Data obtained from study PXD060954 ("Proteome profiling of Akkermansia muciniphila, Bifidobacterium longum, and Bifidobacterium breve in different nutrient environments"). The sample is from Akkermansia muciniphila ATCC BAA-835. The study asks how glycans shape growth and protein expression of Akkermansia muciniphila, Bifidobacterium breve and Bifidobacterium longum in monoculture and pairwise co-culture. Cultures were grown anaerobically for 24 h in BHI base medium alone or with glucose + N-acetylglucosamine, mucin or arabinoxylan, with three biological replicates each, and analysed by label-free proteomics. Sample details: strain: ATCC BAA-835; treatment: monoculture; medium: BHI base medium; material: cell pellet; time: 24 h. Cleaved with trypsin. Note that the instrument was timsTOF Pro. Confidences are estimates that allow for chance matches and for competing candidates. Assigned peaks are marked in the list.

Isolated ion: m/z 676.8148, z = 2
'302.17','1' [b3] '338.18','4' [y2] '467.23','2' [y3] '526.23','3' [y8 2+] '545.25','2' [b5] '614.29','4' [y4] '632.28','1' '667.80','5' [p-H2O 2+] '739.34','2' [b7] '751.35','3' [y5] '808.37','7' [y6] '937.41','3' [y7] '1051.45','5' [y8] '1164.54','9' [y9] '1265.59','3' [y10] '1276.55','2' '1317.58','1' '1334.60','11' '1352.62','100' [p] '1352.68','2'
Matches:
  STINEGHFEYR (almost certain, 99%)
Modified residues: none; Precursor error: -0.5 ppm; Intensity explained: 90%; Backbone bonds with an ion: 9 of 10; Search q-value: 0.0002; Source protein: Non-specific serine/threonine protein kinase (Amuc_1769, B2UMN1); Location: 247-257; Species: Akkermansia muciniphila; Precursor neutral mass: 1351.615 Da; Peptide ends: one end was not made by the enzyme; Residues the ladder does not order: Y10-R11